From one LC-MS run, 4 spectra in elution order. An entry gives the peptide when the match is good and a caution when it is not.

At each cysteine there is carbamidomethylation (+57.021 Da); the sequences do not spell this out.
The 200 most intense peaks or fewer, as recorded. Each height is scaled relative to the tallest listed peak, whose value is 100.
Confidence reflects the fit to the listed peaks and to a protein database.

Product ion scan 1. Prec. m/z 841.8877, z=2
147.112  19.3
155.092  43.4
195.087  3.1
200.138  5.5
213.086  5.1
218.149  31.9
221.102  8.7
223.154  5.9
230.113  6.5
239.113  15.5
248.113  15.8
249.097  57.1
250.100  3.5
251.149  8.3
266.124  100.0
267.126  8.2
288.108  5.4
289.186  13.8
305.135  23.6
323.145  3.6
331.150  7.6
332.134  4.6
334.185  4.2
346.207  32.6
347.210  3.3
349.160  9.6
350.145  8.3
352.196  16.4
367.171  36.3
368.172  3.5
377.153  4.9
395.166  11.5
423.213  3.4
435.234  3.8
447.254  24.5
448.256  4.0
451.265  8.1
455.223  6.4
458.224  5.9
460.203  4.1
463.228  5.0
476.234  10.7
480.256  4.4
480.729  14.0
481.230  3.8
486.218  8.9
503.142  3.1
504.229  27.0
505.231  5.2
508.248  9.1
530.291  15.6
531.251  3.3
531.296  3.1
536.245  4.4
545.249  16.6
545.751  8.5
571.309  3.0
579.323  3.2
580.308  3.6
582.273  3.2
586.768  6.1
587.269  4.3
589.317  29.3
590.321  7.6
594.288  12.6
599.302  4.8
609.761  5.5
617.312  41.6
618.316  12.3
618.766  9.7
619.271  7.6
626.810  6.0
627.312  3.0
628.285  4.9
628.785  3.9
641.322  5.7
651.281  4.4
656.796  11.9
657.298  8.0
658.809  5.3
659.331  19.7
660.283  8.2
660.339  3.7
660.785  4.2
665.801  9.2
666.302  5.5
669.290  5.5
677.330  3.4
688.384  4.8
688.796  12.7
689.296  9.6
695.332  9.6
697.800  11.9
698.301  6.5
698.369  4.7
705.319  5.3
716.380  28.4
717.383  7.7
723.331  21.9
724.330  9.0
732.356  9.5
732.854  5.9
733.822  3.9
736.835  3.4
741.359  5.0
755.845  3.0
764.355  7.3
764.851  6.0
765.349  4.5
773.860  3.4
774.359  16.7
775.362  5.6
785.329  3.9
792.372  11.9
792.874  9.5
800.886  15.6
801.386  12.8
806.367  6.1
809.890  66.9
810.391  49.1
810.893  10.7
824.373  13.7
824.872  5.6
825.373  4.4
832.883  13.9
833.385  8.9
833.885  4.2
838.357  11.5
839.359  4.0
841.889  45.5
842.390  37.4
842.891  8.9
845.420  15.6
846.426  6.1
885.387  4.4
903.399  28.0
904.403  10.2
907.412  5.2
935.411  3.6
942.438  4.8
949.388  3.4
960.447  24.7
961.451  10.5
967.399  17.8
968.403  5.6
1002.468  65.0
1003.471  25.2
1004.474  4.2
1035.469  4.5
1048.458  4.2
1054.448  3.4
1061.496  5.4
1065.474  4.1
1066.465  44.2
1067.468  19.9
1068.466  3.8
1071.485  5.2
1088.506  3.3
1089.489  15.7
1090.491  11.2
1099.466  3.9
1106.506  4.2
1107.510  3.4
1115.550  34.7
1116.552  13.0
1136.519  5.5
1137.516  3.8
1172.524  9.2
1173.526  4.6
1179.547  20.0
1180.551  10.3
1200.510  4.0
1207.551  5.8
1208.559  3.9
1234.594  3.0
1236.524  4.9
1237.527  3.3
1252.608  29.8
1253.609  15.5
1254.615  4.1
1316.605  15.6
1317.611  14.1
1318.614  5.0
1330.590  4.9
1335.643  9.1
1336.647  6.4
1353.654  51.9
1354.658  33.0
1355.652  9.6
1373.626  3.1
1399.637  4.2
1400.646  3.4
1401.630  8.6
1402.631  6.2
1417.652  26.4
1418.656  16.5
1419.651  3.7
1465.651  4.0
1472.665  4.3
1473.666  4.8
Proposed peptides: {"HQTHIVEDEM[Oxidation]TGAAK": 0.99}
Error: -7.2 ppm
Species: Flavobacterium johnsoniae
Measured neutral mass: 1681.761 Da
Fragment ions: 147.112 = y1; 218.149 = y2; 289.186 = y3; 346.207 = y4; 447.254 = y5; 594.288 = y6; 723.331 = y7; 838.357 = y8; 967.399 = y9; 1066.465 = y10; 1179.547 = y11; 1316.605 = y12; 658.809 = y12^2; 1417.652 = y13; 266.124 = b2; 367.171 = b3; 504.229 = b4; 617.312 = b5; 716.380 = b6; 845.420 = b7; 423.213 = b7^2; 960.447 = b8; 480.729 = b8^2; 1089.489 = b9; 545.249 = b9^2; 1236.524 = b10; 618.766 = b10^2; 669.290 = b11^2; 697.800 = b12^2; 200.138 = y2-18; 530.291 = y6-64; 659.331 = y7-64; 705.319 = y7-18; 774.359 = y8-64; 903.399 = y9-64; 949.388 = y9-18; 1002.468 = y10-64; 1048.458 = y10-18; 1115.550 = y11-64; 1252.608 = y12-64; 626.810 = y12-64^2; 1353.654 = y13-64; 1399.637 = y13-18; 764.355 = y14-18^2; 248.113 = b2-18; 249.097 = b2-17; 349.160 = b3-18; 350.145 = b3-17; 486.218 = b4-18; 599.302 = b5-18; 698.369 = b6-18; 942.438 = b8-18; 1071.485 = b9-18; 536.245 = b9-18^2; 1172.524 = b10-64; 609.761 = b10-18^2; 660.283 = b11-18^2; 1330.590 = b12-64; 688.796 = b12-18^2; 1401.630 = b13-64; 1472.665 = b14-64; 476.234 = a4; 589.317 = a5; 688.384 = a6; 1061.496 = a9; 809.890 = precursor-64^2; 832.883 = precursor-18^2; 841.889 = precursor^2; 221.102 = TH-18 internal; 223.154 = HI-28 internal; 230.113 = QT internal; 239.113 = TH internal; 251.149 = HI internal; 334.185 = THI-18 internal; 352.196 = THI internal; 451.265 = THIV internal; 480.256 = QTHI internal; 250.100 = b2-17 iso1; 267.126 = b2 iso1; 347.210 = y4 iso1; 368.172 = b3 iso1; 448.256 = y5 iso1; 481.230 = b8^2 iso1; 505.231 = b4 iso1; 531.296 = y6-64 iso1; 545.751 = b9^2 iso1; 590.321 = a5 iso1; 618.316 = b5 iso1; 619.271 = b10^2 iso1; 627.312 = y12-64^2 iso1; 660.339 = y7-64 iso1; 660.785 = b11-18^2 iso1; 689.296 = b12-18^2 iso1; 698.301 = b12^2 iso1; 717.383 = b6 iso1; 724.330 = y7 iso1; 764.851 = y14-18^2 iso1; 765.349 = y14-18^2 iso2; 775.362 = y8-64 iso1; 810.391 = precursor-64^2 iso1; 810.893 = precursor-64^2 iso2; 833.385 = precursor-18^2 iso1; 833.885 = precursor-18^2 iso2; 839.359 = y8 iso1; 842.390 = precursor^2 iso1; 842.891 = precursor^2 iso2; 846.426 = b7 iso1; 904.403 = y9-64 iso1; 961.451 = b8 iso1; 968.403 = y9 iso1; 1003.471 = y10-64 iso1; 1004.474 = y10-64 iso2; 1067.468 = y10 iso1; 1068.466 = y10 iso2; 1090.491 = b9 iso1; 1116.552 = y11-64 iso1; 1173.526 = b10-64 iso1; 1180.551 = y11 iso1; 1237.527 = b10 iso1; 1253.609 = y12-64 iso1; 1254.615 = y12-64 iso2; 1317.611 = y12 iso1; 1318.614 = y12 iso2; 1354.658 = y13-64 iso1; 1355.652 = y13-64 iso2; 1400.646 = y13-18 iso1; 1402.631 = b13-64 iso1; 1418.656 = y13 iso1; 1419.651 = y13 iso2; 1473.666 = b14-64 iso1

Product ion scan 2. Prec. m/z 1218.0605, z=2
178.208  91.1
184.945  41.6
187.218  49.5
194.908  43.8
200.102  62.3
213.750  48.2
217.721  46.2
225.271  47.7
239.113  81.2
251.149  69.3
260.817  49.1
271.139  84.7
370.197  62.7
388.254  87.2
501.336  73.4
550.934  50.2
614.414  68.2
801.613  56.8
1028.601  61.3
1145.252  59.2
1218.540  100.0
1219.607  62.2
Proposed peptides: {"QAAFDNYTTTDDHGM[Oxidation]HIIGLAK": 0.60}
Measured neutral mass: 2434.106 Da
Fragment ions: 388.254 = y4; 501.336 = y5; 200.102 = b2; 271.139 = b3; 1028.601 = y10-64

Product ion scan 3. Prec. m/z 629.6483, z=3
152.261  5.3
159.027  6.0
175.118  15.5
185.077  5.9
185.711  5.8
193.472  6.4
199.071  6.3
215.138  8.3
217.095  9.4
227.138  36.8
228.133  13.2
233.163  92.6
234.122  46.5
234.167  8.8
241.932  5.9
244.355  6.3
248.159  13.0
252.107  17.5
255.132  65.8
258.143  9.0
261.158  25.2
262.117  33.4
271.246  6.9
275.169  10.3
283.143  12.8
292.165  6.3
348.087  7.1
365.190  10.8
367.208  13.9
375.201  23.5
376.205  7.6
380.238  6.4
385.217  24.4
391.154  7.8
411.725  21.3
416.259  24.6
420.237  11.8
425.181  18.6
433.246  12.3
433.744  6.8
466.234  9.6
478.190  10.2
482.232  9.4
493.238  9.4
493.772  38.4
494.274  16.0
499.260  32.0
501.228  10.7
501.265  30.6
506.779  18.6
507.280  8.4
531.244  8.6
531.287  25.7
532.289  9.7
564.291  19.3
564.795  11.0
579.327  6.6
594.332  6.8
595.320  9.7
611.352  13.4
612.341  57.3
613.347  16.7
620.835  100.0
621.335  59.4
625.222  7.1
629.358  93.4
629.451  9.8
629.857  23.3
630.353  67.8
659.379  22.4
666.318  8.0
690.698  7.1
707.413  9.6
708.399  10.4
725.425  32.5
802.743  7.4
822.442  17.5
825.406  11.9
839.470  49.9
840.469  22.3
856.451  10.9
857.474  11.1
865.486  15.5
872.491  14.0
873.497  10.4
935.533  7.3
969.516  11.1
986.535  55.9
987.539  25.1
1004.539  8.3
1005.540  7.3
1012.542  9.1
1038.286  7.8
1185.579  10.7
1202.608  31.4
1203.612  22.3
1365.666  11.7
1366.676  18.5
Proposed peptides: {"FLNFYSENFIINHTK": 0.99}
Error: -7.0 ppm
Species: Flavobacterium johnsoniae
Measured neutral mass: 1885.923 Da
Fragment ions: 248.159 = y2; 385.217 = y3; 499.260 = y4; 612.341 = y5; 725.425 = y6; 872.491 = y7; 986.535 = y8; 493.772 = y8^2; 1202.608 = y10; 1365.666 = y11; 261.158 = b2; 375.201 = b3; 367.208 = y3-18; 482.232 = y4-17; 594.332 = y5-18; 595.320 = y5-17; 707.413 = y6-18; 708.399 = y6-17; 969.516 = y8-17; 1185.579 = y10-17; 233.163 = a2; 365.190 = INH internal; 425.181 = NFY internal; 466.234 = INHT internal; 478.190 = SENF internal; 234.167 = a2 iso1; 376.205 = b3 iso1; 494.274 = y8^2 iso1; 613.347 = y5 iso1; 873.497 = y7 iso1; 987.539 = y8 iso1; 1203.612 = y10 iso1; 1366.676 = y11 iso1

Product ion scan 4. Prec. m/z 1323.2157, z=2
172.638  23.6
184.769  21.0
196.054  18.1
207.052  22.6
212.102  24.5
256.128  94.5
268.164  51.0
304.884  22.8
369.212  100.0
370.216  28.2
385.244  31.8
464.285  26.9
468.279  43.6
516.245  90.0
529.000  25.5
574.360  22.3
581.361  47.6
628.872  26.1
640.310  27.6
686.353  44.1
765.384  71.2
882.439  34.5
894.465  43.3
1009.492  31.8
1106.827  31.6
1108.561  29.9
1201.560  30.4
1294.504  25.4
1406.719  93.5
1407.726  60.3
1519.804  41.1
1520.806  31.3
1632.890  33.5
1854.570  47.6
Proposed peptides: {"ATIVTIGDEILIGQIVDTNSNFIAK": 0.90}
Error: -5.9 ppm
Species: Flavobacterium johnsoniae
Measured neutral mass: 2644.417 Da
Fragment ions: 894.465 = y8; 1009.492 = y9; 1108.561 = y10; 1406.719 = y13; 1519.804 = y14; 1632.890 = y15; 385.244 = b4; 268.164 = b3-18; 468.279 = b5-18; 581.361 = b6-18; 1407.726 = y13 iso1; 1520.806 = y14 iso1

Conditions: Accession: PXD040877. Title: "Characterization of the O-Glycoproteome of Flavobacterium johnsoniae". In terms of species, the sample is from Flavobacterium johnsoniae UW101. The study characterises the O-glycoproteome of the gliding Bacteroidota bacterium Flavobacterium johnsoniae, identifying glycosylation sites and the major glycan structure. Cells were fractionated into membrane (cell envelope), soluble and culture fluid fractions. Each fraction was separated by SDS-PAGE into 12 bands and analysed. Sample details: strain: UW101; material: soluble fraction; extract: SDS-PAGE gel bands, trypsin digest. Digestion of the proteins employed trypsin. Instrument = Orbitrap Fusion Lumos.